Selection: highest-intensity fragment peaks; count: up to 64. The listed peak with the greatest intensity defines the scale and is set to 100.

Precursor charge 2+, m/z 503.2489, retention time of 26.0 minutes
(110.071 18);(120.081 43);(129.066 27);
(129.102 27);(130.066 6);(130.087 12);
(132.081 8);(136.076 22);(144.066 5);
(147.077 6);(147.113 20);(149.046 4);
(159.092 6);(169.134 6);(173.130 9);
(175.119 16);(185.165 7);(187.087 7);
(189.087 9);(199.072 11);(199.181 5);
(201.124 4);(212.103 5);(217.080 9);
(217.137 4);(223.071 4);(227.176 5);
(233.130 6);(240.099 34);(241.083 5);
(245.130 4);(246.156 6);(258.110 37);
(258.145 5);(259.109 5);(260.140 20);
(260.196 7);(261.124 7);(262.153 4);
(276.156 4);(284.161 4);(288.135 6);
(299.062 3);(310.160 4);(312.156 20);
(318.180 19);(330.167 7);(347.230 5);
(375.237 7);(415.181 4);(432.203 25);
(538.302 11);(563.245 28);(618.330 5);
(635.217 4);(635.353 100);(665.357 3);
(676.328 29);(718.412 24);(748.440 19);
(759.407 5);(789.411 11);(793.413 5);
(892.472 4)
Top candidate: DTLLMPC[Carbamidomethyl]R [99%]
Calculated monoisotopic mass: 1004.4783 Da
Precursor error: +4.9 ppm
Explained intensity: 21%
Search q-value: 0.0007
Neutral mass: 1004.483 Da
Residues the ladder does not order: D1-T2, P6-C7
Fragment ions:
- 175.119: y_1+ +R
- 432.203: y_3+ +PC[Carbamidomethyl]
- 563.245: y_4+ +M
- 676.328: y_5+ +L
- 789.411: y_6+ +L
- 217.080: b_2+ +DT
- 330.167: b_3+ +L
- 415.181: y_3-NH3+
- 199.072: b_2-H2O+
- 312.156: b_3-H2O+
- 189.087: a_2+

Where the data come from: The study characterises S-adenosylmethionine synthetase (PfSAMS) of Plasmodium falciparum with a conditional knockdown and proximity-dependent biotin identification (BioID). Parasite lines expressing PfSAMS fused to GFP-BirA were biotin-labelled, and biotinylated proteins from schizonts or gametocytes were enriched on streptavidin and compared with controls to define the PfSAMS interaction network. Sample conditions: organism: Plasmodium falciparum; strain: NF54; extract: streptavidin pull-down of biotinylated proteins; method: nanoLC-MS/MS Orbitrap Exploris 480 DDA positive mode. Proteins were subjected to digestion with trypsin. Fragmentation = HCD.